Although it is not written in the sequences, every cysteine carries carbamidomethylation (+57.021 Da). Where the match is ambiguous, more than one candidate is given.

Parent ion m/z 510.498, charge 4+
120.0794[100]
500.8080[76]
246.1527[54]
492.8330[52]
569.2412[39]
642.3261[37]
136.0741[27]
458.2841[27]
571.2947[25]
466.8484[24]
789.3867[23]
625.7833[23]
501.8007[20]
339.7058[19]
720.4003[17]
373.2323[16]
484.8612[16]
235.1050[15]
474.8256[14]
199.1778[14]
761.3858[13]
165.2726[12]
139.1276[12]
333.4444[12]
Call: RPPGYAFIDFDDQRDAR, probability 0.90
Mods: none
Calculated monoisotopic mass: 2037.9657 Da
Neutral mass: 2037.963 Da
Residues the ladder does not order: R1-Y5, D9-D15, A16-R17
Identified fragments: 120.0794 [imm F]; 136.0741 [imm Y]; 235.1050 [int. YA]; 246.1527 [y2]; 569.2412 [y9(2+)]; 571.2947 [b5]; 625.7833 [y10(2+)]; 642.3261 [b6]; 789.3867 [b7]

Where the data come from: Recorded for this sample: organism: Nicotiana benthamiana. The digestion used trypsin. Fragment spectra were generated by HCD and measured on Orbitrap Exploris 480.